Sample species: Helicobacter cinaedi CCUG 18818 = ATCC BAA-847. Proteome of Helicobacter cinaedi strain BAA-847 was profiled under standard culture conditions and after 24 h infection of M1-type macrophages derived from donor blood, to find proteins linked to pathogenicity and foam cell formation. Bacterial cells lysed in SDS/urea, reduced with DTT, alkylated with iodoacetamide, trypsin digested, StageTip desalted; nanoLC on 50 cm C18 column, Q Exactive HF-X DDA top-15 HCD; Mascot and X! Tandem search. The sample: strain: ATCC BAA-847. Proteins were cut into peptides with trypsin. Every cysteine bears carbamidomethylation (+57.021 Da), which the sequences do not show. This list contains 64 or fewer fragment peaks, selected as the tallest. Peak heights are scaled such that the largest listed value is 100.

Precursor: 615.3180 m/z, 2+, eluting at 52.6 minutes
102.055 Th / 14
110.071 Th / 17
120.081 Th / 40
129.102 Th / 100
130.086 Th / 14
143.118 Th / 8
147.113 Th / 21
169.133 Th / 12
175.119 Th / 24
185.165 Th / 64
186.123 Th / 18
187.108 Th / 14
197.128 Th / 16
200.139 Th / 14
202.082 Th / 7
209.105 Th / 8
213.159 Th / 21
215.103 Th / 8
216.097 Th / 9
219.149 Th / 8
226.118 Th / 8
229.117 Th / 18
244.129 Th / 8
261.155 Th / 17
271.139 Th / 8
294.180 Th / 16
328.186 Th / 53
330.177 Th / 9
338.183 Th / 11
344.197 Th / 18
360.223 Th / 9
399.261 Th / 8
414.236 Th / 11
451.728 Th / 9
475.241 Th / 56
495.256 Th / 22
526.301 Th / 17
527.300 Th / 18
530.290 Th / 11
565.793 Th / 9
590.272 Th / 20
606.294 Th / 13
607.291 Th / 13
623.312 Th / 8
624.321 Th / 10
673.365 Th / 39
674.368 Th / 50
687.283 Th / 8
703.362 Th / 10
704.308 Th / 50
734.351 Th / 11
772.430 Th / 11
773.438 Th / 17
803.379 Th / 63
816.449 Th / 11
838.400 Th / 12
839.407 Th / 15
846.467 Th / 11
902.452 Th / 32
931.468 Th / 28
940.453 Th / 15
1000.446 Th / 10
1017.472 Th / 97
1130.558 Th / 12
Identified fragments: 175.119 y1 | 338.183 y2 | 475.241 y3 | 590.272 y4 | 704.308 y5 | 803.379 y6 | 902.452 y7 | 451.728 y7²⁺ | 1017.472 y8 | 1130.558 y9 | 213.159 b2 | 328.186 b3 | 687.283 y5-NH3 | 1000.446 y8-NH3 | 185.165 a2 | 187.108 DV-CO internal | 215.103 DV internal | 229.117 LD internal | 110.071 imm. H
Peptide matches: {"VLDVVNDHYR": "99%"}
Chemical formula: C54H84N16O17
Monoisotopic mass: 1228.6200 Da
Intensity explained: 44%
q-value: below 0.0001
From protein: AMP-binding enzyme (HCBAA847_1787, A0AAI8MQ43)
Precursor neutral mass: 1228.621 Da
Likely co-fragmented peptide: VAKDILDDVNK/2 at m/z 615.34, with 147.113 y1 | 261.155 y2 | 360.223 y3 | 414.236 b4 | 703.362 y6 | 816.449 y7 | 931.468 y8